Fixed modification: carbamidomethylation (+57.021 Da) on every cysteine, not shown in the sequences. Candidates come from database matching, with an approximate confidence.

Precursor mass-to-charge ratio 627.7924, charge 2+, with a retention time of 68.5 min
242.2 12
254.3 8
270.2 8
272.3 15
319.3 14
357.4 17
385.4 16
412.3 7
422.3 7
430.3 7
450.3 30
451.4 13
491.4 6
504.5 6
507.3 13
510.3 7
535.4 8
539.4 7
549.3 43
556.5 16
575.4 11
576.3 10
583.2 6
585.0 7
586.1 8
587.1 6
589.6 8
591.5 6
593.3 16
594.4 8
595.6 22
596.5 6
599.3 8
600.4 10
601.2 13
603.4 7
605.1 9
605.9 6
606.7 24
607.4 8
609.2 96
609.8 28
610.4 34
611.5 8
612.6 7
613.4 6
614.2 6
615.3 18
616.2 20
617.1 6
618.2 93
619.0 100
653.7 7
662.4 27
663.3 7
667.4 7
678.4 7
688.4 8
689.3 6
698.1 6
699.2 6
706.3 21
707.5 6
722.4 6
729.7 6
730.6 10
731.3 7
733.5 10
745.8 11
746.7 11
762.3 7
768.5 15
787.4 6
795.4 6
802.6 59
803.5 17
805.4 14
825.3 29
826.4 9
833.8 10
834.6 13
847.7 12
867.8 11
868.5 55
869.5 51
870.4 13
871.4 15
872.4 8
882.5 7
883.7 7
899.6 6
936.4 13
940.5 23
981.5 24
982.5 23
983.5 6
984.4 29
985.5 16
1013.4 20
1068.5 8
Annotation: 619.0 (p-H2O(2+)), 549.3 (y5), 450.3 (y4), 825.3 (y7), 662.4 (y6), 940.5 (y8), 706.3 (b7), 593.3 (b6), 805.4 (b8), 319.3 (y3), 936.4 (b9), 826.4 (y7 iso1), 594.4 (b6 iso1), 1068.5 (y10), 599.3 (y11(2+)), 688.4 (b7-H2O), 663.3 (y6 iso1), 430.3 (b5), 412.3 (b5-H2O), 707.5 (b7 iso1), 787.4 (b8-H2O)
Sequence: GEGADYIVMGSR
Confidence in the match: high, 99%
Molecular formula: C52H83N15O19S | Calculated monoisotopic mass: 1253.5710 Da | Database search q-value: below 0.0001

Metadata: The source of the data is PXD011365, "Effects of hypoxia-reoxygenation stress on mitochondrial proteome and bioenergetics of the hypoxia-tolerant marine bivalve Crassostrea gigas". Sample organism: Magallana gigas. Recorded for this sample: material: gill mitochondria; extract: phosphoprotein-enriched mitochondrial proteins. Cleaved with trypsin. Fragmentation by CID. Fragment m/z values are accurate only to about 0.5.